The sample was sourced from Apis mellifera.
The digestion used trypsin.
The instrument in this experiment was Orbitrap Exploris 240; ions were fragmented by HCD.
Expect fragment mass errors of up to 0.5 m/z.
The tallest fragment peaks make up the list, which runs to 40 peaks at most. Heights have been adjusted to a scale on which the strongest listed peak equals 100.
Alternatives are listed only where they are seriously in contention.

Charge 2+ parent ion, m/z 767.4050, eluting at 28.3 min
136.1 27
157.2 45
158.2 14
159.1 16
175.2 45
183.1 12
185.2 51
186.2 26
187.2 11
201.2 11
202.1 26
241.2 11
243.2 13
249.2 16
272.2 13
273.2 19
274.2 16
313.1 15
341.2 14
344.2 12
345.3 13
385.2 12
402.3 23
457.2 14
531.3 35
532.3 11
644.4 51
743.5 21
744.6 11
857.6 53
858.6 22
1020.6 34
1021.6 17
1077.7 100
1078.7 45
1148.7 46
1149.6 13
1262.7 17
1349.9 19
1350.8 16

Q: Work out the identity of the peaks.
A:
| m/z | ion |
|---|---|
| 1077.7 | y9 |
| 857.6 | y7 |
| 185.2 | b2 |
| 644.4 | y5 |
| 1148.7 | y10 |
| 1078.7 | y9+i |
| 175.2 | y1 |
| 157.2 | a2 |
| 531.3 | y4 |
| 1020.6 | y8 |
| 136.1 | imm. Y |
| 402.3 | y3 |
| 858.6 | y7+i |
| 743.5 | y6 |
| 1349.9 | y12 |
| 1021.6 | y8+i |
| 1262.7 | y11 |
| 274.2 | y2 |
| 1350.8 | y12+i |
| 457.2 | b5 |
| 1149.6 | y10+i |
| 272.2 | b3 |
| 385.2 | y3-NH3 |
| 532.3 | y4+i |
| 744.6 | y6+i |

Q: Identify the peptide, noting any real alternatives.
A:
* LASNAGYNVIEQVR (confident, 99%)

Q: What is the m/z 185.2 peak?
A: The ion observed at m/z 185.2 is b2. It represents the first 2 residues (LA), charge 1+.

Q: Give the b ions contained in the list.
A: b2, b3 and b5.

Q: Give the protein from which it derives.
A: Transferrin (Tsf1, Q86PH6), residues 99 to 112.